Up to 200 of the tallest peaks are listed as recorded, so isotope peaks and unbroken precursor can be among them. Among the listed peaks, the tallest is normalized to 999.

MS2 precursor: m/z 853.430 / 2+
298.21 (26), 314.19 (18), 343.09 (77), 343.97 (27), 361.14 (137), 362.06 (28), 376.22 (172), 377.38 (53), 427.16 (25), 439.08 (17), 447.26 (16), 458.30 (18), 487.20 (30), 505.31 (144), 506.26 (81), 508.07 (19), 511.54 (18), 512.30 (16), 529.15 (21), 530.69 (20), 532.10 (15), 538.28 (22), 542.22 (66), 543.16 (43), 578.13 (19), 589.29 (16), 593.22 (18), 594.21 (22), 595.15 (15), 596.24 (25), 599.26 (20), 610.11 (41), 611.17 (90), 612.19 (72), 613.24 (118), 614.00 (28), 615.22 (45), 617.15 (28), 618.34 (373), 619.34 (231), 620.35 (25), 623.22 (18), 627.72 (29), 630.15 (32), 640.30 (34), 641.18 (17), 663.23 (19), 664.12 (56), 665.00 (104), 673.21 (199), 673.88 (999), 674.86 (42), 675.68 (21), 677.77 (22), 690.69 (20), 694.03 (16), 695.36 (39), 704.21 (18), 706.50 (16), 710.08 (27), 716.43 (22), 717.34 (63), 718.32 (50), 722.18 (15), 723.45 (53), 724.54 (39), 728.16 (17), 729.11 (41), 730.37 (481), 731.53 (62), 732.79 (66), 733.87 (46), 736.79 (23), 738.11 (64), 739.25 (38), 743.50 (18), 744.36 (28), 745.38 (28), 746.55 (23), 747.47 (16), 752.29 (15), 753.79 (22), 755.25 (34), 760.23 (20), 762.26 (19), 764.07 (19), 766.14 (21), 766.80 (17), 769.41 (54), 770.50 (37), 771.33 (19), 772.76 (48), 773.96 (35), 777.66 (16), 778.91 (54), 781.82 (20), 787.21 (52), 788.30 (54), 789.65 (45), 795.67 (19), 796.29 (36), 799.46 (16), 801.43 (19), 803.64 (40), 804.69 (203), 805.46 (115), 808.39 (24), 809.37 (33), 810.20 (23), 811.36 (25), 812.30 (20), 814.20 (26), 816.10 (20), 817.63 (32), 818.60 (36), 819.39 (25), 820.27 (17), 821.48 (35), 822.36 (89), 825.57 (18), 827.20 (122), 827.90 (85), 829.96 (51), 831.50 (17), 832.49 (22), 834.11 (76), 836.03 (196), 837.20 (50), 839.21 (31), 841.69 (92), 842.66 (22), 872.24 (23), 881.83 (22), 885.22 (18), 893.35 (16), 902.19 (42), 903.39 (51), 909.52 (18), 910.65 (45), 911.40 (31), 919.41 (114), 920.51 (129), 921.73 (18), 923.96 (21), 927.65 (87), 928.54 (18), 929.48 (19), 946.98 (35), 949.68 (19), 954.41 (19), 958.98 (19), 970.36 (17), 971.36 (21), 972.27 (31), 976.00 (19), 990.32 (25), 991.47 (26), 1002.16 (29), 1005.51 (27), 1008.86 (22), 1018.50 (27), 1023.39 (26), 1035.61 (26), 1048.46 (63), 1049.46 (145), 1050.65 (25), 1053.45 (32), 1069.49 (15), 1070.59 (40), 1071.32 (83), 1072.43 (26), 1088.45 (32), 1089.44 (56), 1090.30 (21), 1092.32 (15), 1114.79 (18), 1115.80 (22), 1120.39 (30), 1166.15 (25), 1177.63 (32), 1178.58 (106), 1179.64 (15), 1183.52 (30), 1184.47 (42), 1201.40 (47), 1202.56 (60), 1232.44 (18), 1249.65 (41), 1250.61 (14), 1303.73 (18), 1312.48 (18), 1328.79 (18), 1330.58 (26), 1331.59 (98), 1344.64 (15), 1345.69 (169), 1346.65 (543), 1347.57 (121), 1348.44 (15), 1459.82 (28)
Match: C(cam)SLPAEEDSVLEK(tmt) [very high]
Bonds covered: 8 of 12
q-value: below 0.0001
From protein: Microtubule-associated protein 4 (MAP4, P27816)
Protein positions: 635-647
Species: Homo sapiens
Observed mass: 1704.845 Da
Order taken from the database: C1-S2, P4-A5, S9-V10
Ion assignments:
| m/z | ion |
|---|---|
| 376.22 | y1+ +K(tmt) |
| 505.31 | y2+ +E |
| 618.34 | y3+ +L |
| 804.69 | y5+ +SV |
| 919.41 | y6+ +D |
| 1177.63 | y8+ +EE |
| 1345.69 | y10+ +PA |
| 673.21 | y10++ |
| 730.37 | y11++ +L |
| 361.14 | b3+ +C(cam)SL |
| 529.15 | b5+ +PA |
| 1088.45 | b10+ |
| 1330.58 | b12+ +LE |
| 343.09 | b3-H2O+ |
| 640.30 | b6-H2O+ |
| 769.41 | b7-H2O+ |
| 971.36 | b9-H2O+ |
| 1183.52 | b11-H2O+ |
| 362.06 | b3+ M+1 |
| 377.38 | y1+ M+1 |
| 641.18 | b6-H2O+ M+1 |

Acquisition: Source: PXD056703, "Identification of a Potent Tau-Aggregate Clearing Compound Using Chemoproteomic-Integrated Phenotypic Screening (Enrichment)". The biological material was derived from Homo sapiens. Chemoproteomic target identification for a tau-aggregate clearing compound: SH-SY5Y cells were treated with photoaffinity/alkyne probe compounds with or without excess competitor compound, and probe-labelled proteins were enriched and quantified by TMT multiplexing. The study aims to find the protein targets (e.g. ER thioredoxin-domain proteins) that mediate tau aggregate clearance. The sample: strain: SH-SY5Y; material: cell lysate; extract: streptavidin enrichment of probe-labelled proteins. Digestion was done with trypsin. Mass spectrometer: Orbitrap Fusion Lumos. Fragmentation method: CID. The fragment scans are low resolution (about ±0.5 m/z).